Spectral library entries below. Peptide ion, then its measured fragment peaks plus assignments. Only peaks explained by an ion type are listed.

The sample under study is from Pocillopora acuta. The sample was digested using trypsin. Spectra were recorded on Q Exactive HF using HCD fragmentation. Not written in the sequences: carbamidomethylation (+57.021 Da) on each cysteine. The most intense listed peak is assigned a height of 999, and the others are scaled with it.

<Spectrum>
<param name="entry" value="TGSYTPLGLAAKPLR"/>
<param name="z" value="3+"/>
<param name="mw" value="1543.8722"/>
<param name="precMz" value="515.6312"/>
<masses>136.076 159.076 175.119 385.257 518.337 568.865 655.428 825.531 1035.669</masses>
<heights>999 428 569 205 715 268 284 411 283</heights>
<ion>"immonium Y" "b2" "y1" "y3" "y10^2" "y11^2" "y6" "y8" "y10"</ion>
</Spectrum>
P(correct): 0.99

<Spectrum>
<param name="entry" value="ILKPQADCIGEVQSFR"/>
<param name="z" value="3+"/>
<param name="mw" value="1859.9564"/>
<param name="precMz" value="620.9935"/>
<masses>175.119 199.180 227.175 409.219 412.183 537.278 636.346 765.387 822.410 926.482 935.493</masses>
<heights>283 437 201 161 139 315 311 170 999 186 150</heights>
<ion>"y1" "a2" "b2" "y3" "int. PQAD" "y4" "y5" "y6" "y7" "b8" "y8"</ion>
</Spectrum>
P(correct): 0.99